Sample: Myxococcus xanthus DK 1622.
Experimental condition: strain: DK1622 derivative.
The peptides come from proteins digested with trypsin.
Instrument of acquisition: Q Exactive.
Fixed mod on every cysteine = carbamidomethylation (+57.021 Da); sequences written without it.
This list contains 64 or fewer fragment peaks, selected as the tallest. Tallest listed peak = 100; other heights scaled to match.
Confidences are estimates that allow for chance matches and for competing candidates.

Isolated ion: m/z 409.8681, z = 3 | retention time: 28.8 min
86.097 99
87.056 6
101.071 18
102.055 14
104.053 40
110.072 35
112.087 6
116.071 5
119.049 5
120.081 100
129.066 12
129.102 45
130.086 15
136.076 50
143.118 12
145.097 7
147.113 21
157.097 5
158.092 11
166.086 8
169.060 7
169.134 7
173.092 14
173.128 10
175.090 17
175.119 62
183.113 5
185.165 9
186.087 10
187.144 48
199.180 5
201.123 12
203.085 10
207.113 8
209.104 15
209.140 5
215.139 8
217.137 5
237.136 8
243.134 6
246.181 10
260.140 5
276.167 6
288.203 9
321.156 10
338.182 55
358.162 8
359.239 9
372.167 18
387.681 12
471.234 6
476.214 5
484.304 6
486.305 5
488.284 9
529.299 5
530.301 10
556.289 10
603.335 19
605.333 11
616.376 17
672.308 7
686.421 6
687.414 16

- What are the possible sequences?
  YAHVSNFAYR, probability 0.99

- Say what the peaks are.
  * 87.056 = imm N
* 110.072 = imm H
* 112.087 = imm R-NH3
* 120.081 = imm F
* 136.076 = imm Y
* 158.092 = y1-NH3
* 175.119 = y1
* 207.113 = a2
* 321.156 = y2-NH3
* 338.182 = y2
* 372.167 = b3
* 471.234 = b4
* 556.289 = y4
* 672.308 = b6

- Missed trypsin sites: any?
  Zero missed sites.

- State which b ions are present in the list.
  b3, b4 and b6.

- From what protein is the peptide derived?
  Sua5/YciO/YrdC/YwlC family protein (MXAN_3846, Q1D5P5), residues 79 to 88.

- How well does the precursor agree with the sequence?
  Compared with the calculated m/z (409.8684), the error amounts to -0.6 ppm.